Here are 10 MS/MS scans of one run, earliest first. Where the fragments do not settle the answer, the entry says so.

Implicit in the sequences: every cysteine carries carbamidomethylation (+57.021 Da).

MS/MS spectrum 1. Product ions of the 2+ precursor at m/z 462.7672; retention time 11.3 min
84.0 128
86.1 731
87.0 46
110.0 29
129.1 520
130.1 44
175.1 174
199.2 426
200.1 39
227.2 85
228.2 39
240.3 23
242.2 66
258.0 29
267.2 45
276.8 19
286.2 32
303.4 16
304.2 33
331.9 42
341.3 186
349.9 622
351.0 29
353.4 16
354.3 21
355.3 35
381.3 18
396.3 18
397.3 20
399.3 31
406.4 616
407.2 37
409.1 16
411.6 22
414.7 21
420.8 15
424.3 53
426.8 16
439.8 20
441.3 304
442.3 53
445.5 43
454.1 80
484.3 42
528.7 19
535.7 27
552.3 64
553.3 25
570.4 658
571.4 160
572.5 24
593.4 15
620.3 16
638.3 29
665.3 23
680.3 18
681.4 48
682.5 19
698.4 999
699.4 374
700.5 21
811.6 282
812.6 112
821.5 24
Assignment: ILKEHER
Estimated confidence: very likely
Alternative assignments: n/a
Monoisotopic mass: 923.5189 Da
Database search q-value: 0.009
Protein's organism: Toxoplasma gondii
Assigned peaks:
* 698.4 = y(5)
* 570.4 = y(4)
* 349.9 = y(5)++
* 406.4 = y(6)++
* 199.2 = a(2)
* 699.4 = y(5) 13C
* 441.3 = y(3)
* 811.6 = y(6)
* 175.1 = y(1)
* 571.4 = y(4) 13C
* 812.6 = y(6) 13C
* 227.2 = b(2)
* 454.1 = p-H2O++
* 552.3 = y(4)-H2O
* 442.3 = y(3) 13C
* 424.3 = y(3)-NH3
* 681.4 = y(5)-NH3
* 484.3 = b(4)
* 355.3 = b(3)
* 304.2 = y(2)
* 110.0 = H immonium
* 682.5 = y(5)-NH3 13C

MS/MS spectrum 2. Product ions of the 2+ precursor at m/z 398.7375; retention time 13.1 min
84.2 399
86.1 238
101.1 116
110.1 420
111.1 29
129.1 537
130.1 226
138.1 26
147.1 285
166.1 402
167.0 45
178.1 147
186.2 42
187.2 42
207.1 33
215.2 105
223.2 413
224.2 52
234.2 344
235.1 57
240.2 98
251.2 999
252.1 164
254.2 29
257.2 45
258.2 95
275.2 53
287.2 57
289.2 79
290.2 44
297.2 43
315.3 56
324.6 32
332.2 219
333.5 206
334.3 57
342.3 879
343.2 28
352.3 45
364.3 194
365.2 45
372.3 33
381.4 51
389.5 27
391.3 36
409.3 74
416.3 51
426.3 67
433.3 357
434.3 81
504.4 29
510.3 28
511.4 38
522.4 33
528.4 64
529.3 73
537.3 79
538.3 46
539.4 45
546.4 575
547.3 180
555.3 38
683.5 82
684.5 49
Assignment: LHLTGQK
Estimated confidence: very likely
Alternative assignments: n/a
Monoisotopic mass: 795.4603 Da
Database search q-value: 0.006
Protein's organism: Toxoplasma gondii
Assigned peaks:
* 251.2 = b(2)
* 342.3 = y(6)++
* 546.4 = y(5)
* 129.1 = y(1)-H2O
* 110.1 = H immonium
* 223.2 = a(2)
* 433.3 = y(4)
* 147.1 = y(1)
* 332.2 = y(3)
* 364.3 = b(3)
* 547.3 = y(5) 13C
* 258.2 = y(2)-NH3
* 683.5 = y(6)
* 434.3 = y(4) 13C
* 529.3 = y(5)-NH3
* 528.4 = y(5)-H2O
* 315.3 = y(3)-NH3
* 275.2 = y(2)
* 416.3 = y(4)-NH3
* 365.2 = b(3) 13C
* 257.2 = y(2)-H2O
* 522.4 = b(5)
* 504.4 = b(5)-H2O

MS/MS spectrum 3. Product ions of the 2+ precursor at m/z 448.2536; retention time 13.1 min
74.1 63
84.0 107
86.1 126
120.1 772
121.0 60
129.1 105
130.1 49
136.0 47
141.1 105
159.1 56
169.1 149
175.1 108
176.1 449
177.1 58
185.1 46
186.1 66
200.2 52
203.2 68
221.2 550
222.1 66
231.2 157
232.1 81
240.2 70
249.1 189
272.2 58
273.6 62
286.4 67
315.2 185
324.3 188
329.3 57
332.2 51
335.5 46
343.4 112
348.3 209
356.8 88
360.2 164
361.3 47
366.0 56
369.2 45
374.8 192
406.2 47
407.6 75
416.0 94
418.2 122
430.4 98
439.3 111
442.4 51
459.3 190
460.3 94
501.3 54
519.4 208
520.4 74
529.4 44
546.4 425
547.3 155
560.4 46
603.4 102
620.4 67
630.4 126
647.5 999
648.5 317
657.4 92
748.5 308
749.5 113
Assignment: FTTSVGRK
Estimated confidence: very likely
Alternative assignments: n/a
Monoisotopic mass: 894.4923 Da
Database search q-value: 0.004
Protein's organism: Toxoplasma gondii
Assigned peaks:
* 647.5 = y(6)
* 221.2 = a(2)
* 546.4 = y(5)
* 648.5 = y(6) 13C
* 748.5 = y(7)
* 374.8 = y(7)++
* 459.3 = y(4)
* 249.1 = b(2)
* 324.3 = y(6)++
* 360.2 = y(3)
* 231.2 = b(2)-H2O
* 547.3 = y(5) 13C
* 630.4 = y(6)-NH3
* 439.3 = p-H2O++
* 129.1 = y(1)-H2O
* 332.2 = b(3)-H2O
* 361.3 = y(3) 13C
* 529.4 = y(5)-NH3

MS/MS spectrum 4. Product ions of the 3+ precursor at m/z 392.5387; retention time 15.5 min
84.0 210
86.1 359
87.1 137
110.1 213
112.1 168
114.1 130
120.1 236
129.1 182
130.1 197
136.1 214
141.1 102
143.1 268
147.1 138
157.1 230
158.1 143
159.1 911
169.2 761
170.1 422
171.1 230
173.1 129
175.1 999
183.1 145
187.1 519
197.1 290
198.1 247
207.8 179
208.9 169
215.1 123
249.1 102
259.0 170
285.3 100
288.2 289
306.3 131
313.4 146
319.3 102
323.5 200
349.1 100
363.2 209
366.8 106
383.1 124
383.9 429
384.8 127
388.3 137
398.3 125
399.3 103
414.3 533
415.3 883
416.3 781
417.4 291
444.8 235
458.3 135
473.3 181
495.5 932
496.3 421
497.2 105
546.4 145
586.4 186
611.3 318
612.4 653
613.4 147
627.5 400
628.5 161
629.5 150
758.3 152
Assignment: not identified

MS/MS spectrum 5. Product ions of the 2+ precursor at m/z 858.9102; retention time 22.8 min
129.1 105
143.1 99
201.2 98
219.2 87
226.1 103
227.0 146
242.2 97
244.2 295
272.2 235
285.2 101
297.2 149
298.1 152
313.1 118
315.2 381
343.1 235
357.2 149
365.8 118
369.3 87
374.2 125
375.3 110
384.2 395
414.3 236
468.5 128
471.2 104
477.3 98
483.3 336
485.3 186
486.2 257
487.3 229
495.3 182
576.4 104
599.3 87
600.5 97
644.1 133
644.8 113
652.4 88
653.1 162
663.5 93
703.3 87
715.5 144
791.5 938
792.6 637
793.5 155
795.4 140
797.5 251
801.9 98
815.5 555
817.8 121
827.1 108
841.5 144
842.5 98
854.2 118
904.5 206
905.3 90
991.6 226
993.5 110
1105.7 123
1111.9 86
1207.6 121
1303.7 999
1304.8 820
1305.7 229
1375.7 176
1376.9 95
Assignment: EAAAAPTNSLPSNSSGSR
Estimated confidence: very likely
Alternative assignments: n/a
Monoisotopic mass: 1715.8075 Da
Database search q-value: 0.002
Protein's organism: Toxoplasma gondii
Assigned peaks:
* 1303.7 = y(13)
* 791.5 = y(8)
* 1304.8 = y(13) 13C
* 315.2 = a(4)
* 483.3 = a(6)
* 244.2 = a(3) or y(2)-H2O
* 414.3 = b(5)
* 272.2 = b(3)
* 343.1 = b(4)
* 991.6 = y(10)
* 904.5 = y(9)
* 795.4 = b(9)-H2O
* 1105.7 = y(11)
* 1207.6 = b(13)-NH3
* 201.2 = b(2)
* 905.3 = y(9) 13C
* 652.4 = y(13)++

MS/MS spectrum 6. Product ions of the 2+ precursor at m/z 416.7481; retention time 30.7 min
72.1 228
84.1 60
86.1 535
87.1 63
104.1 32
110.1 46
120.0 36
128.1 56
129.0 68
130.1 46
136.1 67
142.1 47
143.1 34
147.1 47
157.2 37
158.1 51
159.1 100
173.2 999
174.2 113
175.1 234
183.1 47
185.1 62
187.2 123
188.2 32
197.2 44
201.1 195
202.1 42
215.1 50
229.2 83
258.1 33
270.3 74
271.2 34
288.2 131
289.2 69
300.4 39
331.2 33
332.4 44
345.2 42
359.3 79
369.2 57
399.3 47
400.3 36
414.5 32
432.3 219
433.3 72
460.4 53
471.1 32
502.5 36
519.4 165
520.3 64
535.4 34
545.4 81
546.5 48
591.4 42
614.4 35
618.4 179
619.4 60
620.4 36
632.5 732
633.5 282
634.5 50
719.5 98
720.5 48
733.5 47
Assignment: VTSVSALR
Estimated confidence: very likely
Alternative assignments: SISISVAR - long shot
Monoisotopic mass: 831.4814 Da
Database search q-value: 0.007
Protein's organism: Toxoplasma gondii
Assigned peaks, taking the likeliest candidate:
* 173.2 = a(2)
* 632.5 = y(6)
* 86.1 = L/I immonium
* 633.5 = y(6) 13C
* 175.1 = y(1)
* 201.1 = b(2)
* 288.2 = b(3) or y(2)
* 545.4 = y(5)
* 359.3 = y(3)
* 369.2 = b(4)-H2O
* 158.1 = y(1)-NH3
* 733.5 = y(7)
* 183.1 = b(2)-H2O
* 614.4 = y(6)-H2O

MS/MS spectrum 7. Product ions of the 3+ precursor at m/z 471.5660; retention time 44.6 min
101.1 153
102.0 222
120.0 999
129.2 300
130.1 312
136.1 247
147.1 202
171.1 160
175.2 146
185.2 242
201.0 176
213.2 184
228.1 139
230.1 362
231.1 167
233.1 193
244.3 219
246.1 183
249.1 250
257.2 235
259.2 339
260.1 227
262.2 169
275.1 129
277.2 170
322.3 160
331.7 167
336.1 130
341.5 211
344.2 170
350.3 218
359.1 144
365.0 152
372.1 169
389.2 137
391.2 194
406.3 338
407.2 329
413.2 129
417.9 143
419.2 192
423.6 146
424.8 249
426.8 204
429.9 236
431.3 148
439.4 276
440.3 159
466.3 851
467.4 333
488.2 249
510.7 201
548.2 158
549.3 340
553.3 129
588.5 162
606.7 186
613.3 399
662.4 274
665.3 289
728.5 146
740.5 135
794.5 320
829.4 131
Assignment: no confident match

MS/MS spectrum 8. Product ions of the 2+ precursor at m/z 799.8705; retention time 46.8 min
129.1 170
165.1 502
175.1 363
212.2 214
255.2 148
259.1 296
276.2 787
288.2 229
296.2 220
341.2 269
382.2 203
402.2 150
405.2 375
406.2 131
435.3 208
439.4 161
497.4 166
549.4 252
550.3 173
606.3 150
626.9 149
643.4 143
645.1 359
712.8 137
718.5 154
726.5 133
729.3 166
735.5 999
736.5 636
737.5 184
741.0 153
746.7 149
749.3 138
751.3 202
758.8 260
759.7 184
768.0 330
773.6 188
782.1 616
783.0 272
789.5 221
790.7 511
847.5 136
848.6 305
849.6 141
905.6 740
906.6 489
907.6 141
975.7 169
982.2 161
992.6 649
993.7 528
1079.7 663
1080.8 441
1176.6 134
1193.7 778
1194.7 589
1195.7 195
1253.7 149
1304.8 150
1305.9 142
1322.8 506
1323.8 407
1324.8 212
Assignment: no peptide assigned

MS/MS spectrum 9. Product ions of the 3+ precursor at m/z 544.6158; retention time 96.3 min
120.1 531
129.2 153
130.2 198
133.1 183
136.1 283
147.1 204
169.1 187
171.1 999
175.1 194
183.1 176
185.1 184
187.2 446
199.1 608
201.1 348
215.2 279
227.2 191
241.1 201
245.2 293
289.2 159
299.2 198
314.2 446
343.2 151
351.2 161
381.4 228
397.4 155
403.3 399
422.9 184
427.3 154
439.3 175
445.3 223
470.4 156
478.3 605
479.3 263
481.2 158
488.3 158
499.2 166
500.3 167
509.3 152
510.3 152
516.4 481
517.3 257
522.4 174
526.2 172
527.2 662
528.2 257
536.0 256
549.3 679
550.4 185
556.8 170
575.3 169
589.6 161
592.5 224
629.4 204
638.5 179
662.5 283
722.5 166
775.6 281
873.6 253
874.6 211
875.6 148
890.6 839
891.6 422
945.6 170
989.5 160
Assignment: no confident match

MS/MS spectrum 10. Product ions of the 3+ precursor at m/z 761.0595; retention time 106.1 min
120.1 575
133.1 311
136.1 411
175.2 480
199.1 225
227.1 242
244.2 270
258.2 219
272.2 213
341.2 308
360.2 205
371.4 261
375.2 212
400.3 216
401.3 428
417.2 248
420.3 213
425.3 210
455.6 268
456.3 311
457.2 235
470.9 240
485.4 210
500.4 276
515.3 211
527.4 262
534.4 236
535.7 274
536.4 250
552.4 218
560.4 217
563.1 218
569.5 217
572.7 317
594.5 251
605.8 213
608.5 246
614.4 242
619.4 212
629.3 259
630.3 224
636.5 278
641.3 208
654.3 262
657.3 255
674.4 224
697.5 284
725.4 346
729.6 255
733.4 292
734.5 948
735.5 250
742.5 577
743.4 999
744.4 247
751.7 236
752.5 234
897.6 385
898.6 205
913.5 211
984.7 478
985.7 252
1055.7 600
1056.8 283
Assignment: unidentified

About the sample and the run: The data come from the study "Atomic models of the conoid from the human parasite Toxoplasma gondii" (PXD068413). Source organism: Toxoplasma gondii. The peptides result from digestion with trypsin. What were the spectra measured on? Orbitrap Eclipse. Fragment m/z values are accurate only to about 0.5.